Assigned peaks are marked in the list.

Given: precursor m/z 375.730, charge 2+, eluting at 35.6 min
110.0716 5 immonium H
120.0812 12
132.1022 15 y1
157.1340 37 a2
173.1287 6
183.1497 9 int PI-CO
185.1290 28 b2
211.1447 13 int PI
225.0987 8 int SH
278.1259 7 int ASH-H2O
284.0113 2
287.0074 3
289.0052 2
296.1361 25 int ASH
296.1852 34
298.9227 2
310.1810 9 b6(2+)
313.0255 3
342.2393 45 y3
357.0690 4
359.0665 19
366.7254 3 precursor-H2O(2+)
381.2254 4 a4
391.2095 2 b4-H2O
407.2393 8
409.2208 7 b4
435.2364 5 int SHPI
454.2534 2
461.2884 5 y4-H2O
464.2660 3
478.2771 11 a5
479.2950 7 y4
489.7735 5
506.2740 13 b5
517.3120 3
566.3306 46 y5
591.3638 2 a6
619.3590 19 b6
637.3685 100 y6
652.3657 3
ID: IASHPIL
Probability: 99%
Chemical formula: C35H59N9O9
Calculated monoisotopic mass: 749.4436 Da
Cleavages seen: 6 of 6
Source protein: Sorting nexin-4 (SNX4, O95219)
Protein positions: 165-171
Organism: Homo sapiens
Order taken from the database: none

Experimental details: The sample was obtained from Homo sapiens. Fragmentation was done with HCD.